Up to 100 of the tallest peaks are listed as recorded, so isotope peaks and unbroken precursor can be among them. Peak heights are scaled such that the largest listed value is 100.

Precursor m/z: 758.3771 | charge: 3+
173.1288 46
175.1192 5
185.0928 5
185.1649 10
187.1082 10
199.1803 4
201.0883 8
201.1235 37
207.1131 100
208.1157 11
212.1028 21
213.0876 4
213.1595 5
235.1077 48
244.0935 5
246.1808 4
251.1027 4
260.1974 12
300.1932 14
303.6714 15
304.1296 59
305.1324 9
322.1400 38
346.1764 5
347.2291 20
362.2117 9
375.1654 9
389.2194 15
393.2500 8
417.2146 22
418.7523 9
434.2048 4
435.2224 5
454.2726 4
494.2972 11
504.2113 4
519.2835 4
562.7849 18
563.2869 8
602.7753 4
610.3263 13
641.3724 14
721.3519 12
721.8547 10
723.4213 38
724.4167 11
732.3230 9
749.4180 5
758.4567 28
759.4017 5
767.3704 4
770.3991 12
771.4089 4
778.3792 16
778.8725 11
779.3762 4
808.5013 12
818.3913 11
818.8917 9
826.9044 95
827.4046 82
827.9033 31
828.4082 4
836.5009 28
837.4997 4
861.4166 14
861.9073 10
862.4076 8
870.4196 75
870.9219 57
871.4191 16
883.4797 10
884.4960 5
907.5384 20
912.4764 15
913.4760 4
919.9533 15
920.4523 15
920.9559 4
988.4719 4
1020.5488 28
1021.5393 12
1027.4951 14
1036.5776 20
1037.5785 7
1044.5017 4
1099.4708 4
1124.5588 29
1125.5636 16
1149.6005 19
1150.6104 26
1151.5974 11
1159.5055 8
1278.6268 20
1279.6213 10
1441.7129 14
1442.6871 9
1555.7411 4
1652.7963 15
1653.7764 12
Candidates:
  AYSIVSPNYEEHLEFFSIK	0.99
Chemical formula: C107H153N23O32 | Calculated monoisotopic mass: 2272.1052 Da | Intensity explained: 70% | Bonds covered: 16 of 18 | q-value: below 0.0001 | Measured neutral mass: 2272.109 Da | Residues whose order the peaks leave open: A1-Y2, I18-K19
Assignments: y2 = 260.1974 | y3 = 347.2291 | y4 = 494.2972 | y5 = 641.3724 | y6 = 770.3991 | y7 = 883.4797 | y8 = 1020.5488 | y9 = 1149.6005 | y10 = 1278.6268 | y11 = 1441.7129 | y11++ = 721.3519 | y12 = 1555.7411 | y12++ = 778.3792 | y13 = 1652.7963 | y13++ = 826.9044 | y14++ = 870.4196 | y15++ = 919.9533 | b2 = 235.1077 | b3 = 322.1400 | b4 = 435.2224 | y13-NH3++ = 818.3913 | y14-H2O++ = 861.4166 | y14-NH3++ = 861.9073 | b3-H2O = 304.1296 | b4-H2O = 417.2146 | a2 = 207.1131 | SI-CO internal = 173.1288 | SP internal = 185.0928 | IV-CO internal = 185.1649 | VS internal = 187.1082 | SI internal = 201.1235 | PN internal = 212.1028 | IV internal = 213.1595 | YS internal = 251.1027 | SIV internal = 300.1932 | PNY internal = 375.1654 | PNYE internal = 504.2113 | a2 M+1 = 208.1157 | b3-H2O M+1 = 305.1324 | y11++ M+1 = 721.8547 | y6 M+1 = 771.4089 | y13-NH3++ M+1 = 818.8917 | y13++ M+1 = 827.4046 | y13++ M+2 = 827.9033 | y13++ M+3 = 828.4082 | y14-NH3++ M+1 = 862.4076 | y14++ M+1 = 870.9219 | y14++ M+2 = 871.4191 | y15++ M+1 = 920.4523 | y15++ M+2 = 920.9559 | y9 M+1 = 1150.6104 | y10 M+1 = 1279.6213

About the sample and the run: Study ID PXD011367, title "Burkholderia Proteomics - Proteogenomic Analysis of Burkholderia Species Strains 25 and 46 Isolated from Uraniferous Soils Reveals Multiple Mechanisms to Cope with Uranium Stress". Sample from Burkholderia sp. H5.7(2011). Experimental condition: strain: SRS-46; genome: SAMN08567954; material: cells; treatment: uranyl nitrate; dose: 1000 µM uranium; time: 1 day; medium: 4 M medium with 0.04% yeast extract. The digesting enzyme was trypsin. Instrument | Q Exactive.